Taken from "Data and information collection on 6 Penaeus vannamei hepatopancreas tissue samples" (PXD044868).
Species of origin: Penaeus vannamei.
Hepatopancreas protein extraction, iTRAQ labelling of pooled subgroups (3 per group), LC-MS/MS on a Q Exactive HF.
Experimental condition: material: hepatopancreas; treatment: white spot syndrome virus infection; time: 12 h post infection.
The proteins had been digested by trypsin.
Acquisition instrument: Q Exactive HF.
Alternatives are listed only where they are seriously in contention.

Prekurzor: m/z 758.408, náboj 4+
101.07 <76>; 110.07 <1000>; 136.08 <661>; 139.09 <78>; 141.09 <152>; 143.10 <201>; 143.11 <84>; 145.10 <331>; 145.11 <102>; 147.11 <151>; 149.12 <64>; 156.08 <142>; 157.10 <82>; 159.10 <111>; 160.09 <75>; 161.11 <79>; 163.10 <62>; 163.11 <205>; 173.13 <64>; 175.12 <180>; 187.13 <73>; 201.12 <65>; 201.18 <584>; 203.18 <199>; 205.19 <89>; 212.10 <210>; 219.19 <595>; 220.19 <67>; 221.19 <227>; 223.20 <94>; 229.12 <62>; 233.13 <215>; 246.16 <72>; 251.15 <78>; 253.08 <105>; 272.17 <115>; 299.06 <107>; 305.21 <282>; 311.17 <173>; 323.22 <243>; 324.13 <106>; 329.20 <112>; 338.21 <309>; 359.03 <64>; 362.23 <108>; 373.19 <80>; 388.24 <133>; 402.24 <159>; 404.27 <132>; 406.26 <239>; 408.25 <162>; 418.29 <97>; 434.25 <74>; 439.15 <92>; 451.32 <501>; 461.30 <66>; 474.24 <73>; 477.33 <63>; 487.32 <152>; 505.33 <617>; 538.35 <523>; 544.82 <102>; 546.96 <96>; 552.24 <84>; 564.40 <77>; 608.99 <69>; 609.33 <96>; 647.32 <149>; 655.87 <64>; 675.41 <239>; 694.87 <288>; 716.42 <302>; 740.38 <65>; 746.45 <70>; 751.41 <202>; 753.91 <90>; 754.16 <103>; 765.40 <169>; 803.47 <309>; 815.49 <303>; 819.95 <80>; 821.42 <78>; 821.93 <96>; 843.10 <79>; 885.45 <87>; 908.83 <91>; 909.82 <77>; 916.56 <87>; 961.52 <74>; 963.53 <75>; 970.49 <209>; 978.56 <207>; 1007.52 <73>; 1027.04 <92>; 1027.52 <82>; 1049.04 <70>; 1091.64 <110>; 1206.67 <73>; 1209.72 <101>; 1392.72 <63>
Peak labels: 451.32 is y1+ +K[iTRAQ8plex] | 538.35 is y2+ +S | 675.41 is y3+ +H | 338.21 is y3++ | 746.45 is y4+ +A | 803.47 is y5+ +G | 402.24 is y5++ | 916.56 is y6+ +I | 544.82 is y8++ +AT | 694.87 is y12++ | 751.41 is y13++ +L | 819.95 is y14++ +H | 546.96 is y14+++ | 608.99 is y16+++ +GE | 970.49 is y17++ +N[Deamidated] | 647.32 is y17+++ | 1027.04 is y18++ +I | 406.26 is b1+ +[iTRAQ8plex]-T | 505.33 is b2+ +V | 716.42 is b4+ +PN | 815.49 is b5+ +V | 978.56 is b6+ +Y | 1091.64 is b7+ +I | 1206.67 is b8+ +N[Deamidated] | 1392.72 is b10+ +GE | 765.40 is b11++ +H | 821.93 is b12++ +L | 1007.52 is b17++ | 329.20 is y3-H2O++ | 487.32 is b2-H2O+ | 961.52 is b6-NH3+ | 1049.04 is b18-H2O++ | 477.33 is a2+ | 753.91 is parent-H2O++++ | 754.16 is parent-NH3++++ | 201.12 is int. IN[Deamidated]-CO | 212.10 is int. PN | 229.12 is int. IN[Deamidated] | 251.15 is int. HL | 311.17 is int. VPN | 324.13 is int. GEH | 439.15 is int. N[Deamidated]GEH | 474.24 is int. PNVY | 110.07 is immonium H | 136.08 is immonium Y
What it could be:
* [iTRAQ8plex]-TVPNVYIN[Deamidated]GEHLGGADATIGAHSK[iTRAQ8plex]: almost certain
Modifications: an iTRAQ 8-plex tag on the N-terminus, deamidation on N8 and an iTRAQ 8-plex tag on K24 | Elemental formula: C119[13C]14H212N36[15N]2O42 | Calculated monoisotopic mass: 3029.6032 Da | Bond coverage: 18 of 23 | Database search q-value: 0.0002 | Protein match: thioredoxin-disulfide reductase (NADPH) (C7M84_005499, A0A3R7N326) | Protein's organism: Penaeus vannamei | Precursor neutral mass: 3029.603 Da | Order not fixed by the main ion series: P3-N4, G9-E10, G13-D16